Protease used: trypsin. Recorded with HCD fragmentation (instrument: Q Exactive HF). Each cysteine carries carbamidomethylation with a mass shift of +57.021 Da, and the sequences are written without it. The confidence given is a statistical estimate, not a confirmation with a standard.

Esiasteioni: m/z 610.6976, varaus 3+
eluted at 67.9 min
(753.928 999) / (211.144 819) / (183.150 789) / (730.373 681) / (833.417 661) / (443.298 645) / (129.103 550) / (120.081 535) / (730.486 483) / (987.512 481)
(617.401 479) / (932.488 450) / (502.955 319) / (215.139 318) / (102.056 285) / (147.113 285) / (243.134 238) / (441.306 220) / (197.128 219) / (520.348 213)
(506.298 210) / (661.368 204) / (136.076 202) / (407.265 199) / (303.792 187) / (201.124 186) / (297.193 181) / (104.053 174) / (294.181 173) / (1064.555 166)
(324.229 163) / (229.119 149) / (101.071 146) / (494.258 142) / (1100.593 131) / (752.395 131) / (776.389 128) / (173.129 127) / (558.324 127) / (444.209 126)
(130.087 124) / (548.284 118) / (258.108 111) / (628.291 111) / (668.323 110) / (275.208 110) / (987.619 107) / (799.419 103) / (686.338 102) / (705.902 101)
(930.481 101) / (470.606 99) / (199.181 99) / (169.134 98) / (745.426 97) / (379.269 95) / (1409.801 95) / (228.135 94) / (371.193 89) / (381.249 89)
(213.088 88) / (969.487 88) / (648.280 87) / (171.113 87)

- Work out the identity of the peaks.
  y_1-H2O 129.103, y_1-NH3 130.087, y_1 147.113, int. PV-CO 169.134, int. LG 171.113, int. SL-CO 173.129, a_2 183.150, int. PV 197.128, int. SL 201.124, b_2 211.144, int. DP 213.088, y_2 275.208, int. PPV 294.181, int. PAK 297.193, b_3 324.229, int. LPPV 407.265, y_4 443.298, y_10 2+ 494.258, y_15 3+ 502.955, int. PPVIL 520.348, y_5 558.324, b_6 617.401, y_7 730.373, b_7 730.486, y_15 2+ 753.928, y_9 930.481, y_10 987.512, b_10 987.619, y_11 1100.593, y_14 1409.801

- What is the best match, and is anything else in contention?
  * LPLPPVILGSLGDDPAKK	confident, 99%